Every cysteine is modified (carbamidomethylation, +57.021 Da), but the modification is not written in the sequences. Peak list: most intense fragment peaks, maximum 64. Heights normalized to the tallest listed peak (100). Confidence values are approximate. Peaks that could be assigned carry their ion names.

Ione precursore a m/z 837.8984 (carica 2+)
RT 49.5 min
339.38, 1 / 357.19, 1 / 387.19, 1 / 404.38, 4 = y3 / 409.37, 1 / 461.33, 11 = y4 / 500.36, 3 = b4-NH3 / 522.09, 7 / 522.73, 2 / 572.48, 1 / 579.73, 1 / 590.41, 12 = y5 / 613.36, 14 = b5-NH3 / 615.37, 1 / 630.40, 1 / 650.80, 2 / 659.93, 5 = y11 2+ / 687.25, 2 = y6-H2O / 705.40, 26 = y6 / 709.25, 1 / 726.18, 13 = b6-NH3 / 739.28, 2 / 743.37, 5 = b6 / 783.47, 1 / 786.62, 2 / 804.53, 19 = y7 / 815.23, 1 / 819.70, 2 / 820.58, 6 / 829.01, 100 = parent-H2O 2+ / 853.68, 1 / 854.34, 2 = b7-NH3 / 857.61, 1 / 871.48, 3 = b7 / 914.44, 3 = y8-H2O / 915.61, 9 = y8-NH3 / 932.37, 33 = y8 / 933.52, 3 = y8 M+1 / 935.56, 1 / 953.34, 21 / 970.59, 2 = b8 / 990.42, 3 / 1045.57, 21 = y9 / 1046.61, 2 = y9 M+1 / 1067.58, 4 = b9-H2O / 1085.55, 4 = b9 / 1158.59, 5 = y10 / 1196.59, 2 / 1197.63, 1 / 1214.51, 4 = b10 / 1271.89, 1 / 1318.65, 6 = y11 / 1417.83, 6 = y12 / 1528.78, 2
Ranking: {"QEVCLLQVDEGPCK": "99%"}
Modifications: only the fixed ones; Chemical formula: C69H115N19O25S2; Mass error: +4.1 ppm; Explained intensity: 82%; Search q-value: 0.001; Residues whose order the peaks leave open: Q1-E2, P12-K14

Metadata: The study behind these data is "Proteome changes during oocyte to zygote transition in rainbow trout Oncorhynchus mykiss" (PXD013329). Origin (species): Oncorhynchus mykiss. The sample: material: egg; extract: 1% SDS lysate, in-gel trypsin digest. The enzyme used for digestion was trypsin. Precursors were fragmented using CID; instrument: LTQ Orbitrap Elite. Low-resolution MS/MS; allow 0.5 m/z on fragment masses.